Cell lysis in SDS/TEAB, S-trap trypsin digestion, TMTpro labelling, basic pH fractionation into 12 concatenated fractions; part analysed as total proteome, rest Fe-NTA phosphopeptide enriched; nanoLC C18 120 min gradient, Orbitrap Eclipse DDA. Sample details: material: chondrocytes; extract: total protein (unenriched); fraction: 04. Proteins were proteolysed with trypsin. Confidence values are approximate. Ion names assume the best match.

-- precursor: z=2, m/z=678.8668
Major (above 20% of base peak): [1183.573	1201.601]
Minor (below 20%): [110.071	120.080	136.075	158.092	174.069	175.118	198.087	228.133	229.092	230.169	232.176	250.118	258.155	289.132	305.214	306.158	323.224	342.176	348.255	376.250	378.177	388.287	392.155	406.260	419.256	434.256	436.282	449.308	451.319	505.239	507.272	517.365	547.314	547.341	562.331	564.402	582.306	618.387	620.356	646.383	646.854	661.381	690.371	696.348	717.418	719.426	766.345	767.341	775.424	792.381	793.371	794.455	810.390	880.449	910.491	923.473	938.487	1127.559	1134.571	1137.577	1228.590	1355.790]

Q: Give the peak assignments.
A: 136.075 is imm(Y); 158.092 is y1-NH3; 175.118 is y1; 289.132 is y2-NH3; 305.214 is tag ion; 306.158 is y2; 342.176 is int LNN; 392.155 is int NNY; 406.260 is a1; 434.256 is b1; 505.239 is int LNNY; 547.341 is b2; 582.306 is y4; 661.381 is b3; 696.348 is y5; 775.424 is b4; 793.371 is y6-NH3; 810.390 is y6; 910.491 is a5; 923.473 is y7; 938.487 is b5

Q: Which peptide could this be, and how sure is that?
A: (+304.21)-ELNNYIMR
Match probability: 99%
Could also be: nothing close

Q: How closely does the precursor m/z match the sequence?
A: Against the calculated m/z of 678.8669, the error is -0.1 ppm.

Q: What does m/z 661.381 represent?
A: m/z 661.381 is assigned as b3, that is, the first 3 residues (ELN), charge 1+.